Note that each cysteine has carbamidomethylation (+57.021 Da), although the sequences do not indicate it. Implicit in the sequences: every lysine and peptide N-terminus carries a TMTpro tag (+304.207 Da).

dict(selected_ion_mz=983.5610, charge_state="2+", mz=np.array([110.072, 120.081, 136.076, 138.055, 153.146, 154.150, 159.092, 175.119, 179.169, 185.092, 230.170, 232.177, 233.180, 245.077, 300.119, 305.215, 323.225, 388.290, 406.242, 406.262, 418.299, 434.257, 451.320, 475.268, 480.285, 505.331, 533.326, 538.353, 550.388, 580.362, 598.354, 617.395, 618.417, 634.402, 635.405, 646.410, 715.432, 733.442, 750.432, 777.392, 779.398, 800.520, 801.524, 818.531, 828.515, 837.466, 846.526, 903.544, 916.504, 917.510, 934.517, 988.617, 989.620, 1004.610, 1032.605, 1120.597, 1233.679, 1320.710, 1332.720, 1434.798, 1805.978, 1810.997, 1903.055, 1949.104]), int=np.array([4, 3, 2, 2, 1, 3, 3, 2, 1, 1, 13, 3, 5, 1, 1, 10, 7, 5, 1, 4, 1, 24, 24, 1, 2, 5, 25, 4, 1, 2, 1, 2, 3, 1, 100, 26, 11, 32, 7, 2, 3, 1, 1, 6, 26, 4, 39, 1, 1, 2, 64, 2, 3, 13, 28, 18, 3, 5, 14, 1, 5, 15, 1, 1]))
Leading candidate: EVLSLWPSDPSK, probability 99%
Precursor mass error: +0.3 ppm
Share of listed intensity explained: 80%
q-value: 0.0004
Protein: Phosphoribosylformylglycinamidine synthase (PFAS, A0A9F2RF17)
Residues: 278-289
Organism: Python bivittatus
Precursor neutral mass: 1965.107 Da
Fragment ions: Imm-W at 159.092, int(PS) at 185.092, int(PSD) at 300.119, cleaved tag at 305.215, a1 at 406.262, b1 at 434.257, y1 at 451.320, a2 at 505.331, b2 at 533.326, y2 at 538.353, y3-H2O at 617.395, a3 at 618.417, y3 at 635.405, b3 at 646.410, b4-H2O at 715.432, b4 at 733.442, y4 at 750.432, a5 at 818.531, b5-H2O at 828.515, y5 at 837.466, b5 at 846.526, y6-H2O at 916.504, y6 at 934.517, a6 at 1004.610, b6 at 1032.605, y7 at 1120.597, y8 at 1233.679, y9 at 1320.710

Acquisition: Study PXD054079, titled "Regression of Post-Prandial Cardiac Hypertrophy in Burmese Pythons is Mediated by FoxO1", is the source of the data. The specimen is from Python bivittatus. The sample: material: heart ventricle tissue; mixed: pooled feeding timepoints (TMT multiplex). Enzyme: trypsin. Instrument of acquisition: Q Exactive HF-X. The peak lists were processed by MaxQuant, which moves fragments of known charge to their 1+ m/z.